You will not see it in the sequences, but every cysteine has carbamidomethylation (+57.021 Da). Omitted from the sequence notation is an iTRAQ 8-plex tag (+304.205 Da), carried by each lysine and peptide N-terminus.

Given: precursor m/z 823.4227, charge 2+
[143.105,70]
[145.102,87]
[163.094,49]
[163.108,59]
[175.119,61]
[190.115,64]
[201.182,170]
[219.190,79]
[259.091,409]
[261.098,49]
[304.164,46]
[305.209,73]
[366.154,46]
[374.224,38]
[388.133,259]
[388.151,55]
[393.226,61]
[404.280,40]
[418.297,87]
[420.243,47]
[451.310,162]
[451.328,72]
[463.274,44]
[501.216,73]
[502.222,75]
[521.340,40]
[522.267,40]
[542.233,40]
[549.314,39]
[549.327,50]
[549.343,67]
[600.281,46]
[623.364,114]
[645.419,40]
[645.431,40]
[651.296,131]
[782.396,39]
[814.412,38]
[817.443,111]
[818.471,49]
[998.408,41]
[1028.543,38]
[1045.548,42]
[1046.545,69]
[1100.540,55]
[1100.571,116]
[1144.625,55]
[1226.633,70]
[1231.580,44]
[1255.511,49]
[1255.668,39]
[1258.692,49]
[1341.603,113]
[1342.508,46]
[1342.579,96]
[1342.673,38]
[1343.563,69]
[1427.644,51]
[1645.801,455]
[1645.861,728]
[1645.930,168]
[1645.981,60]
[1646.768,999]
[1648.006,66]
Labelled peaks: 175.119 -> y1, 420.243 -> b1, 782.396 -> b4, 814.412 -> parent-H2O++, 1226.633 -> b8
Suggested sequence: DSQFLSFPSSAR
How sure: 65%

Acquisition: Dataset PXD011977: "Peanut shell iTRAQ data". Sample: Arachis hypogaea. Sample conditions: run type: fraction series; material: shell; extract: high-pH reversed-phase peptide fraction; itraq channels: mixed treatment conditions. Digestion protease: trypsin. Measured on TripleTOF 5600.